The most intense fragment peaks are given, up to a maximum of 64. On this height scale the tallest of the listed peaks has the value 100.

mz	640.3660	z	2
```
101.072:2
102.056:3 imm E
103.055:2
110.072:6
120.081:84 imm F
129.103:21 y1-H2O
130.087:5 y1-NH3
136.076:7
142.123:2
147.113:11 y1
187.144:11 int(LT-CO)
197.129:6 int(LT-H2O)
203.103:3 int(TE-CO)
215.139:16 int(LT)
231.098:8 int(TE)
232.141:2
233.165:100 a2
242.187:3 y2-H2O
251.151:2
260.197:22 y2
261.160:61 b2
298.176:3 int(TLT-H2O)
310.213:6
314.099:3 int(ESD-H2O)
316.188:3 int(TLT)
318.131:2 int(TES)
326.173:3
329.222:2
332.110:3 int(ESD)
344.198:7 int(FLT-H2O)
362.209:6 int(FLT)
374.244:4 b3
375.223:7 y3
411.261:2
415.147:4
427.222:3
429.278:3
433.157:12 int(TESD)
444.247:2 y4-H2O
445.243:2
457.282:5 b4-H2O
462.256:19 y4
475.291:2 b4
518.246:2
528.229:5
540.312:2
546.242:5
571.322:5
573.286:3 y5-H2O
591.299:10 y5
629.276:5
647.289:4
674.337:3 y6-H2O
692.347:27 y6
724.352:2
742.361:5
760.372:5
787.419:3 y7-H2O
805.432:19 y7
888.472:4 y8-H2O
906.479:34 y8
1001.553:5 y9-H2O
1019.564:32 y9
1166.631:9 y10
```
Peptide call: IFLTLTESDLK, probability 99%
Intensity explained: 87%
Bonds covered: 10 of 10
From protein: Ankyrin repeat and SAM domain-containing protein 3 (ANKS3, Q6ZW76)
Observed mass: 1278.717 Da

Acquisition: Species: Homo sapiens. Digestion of the proteins employed trypsin. The peptide ions were fragmented by HCD; the mass spectrometer was Q Exactive.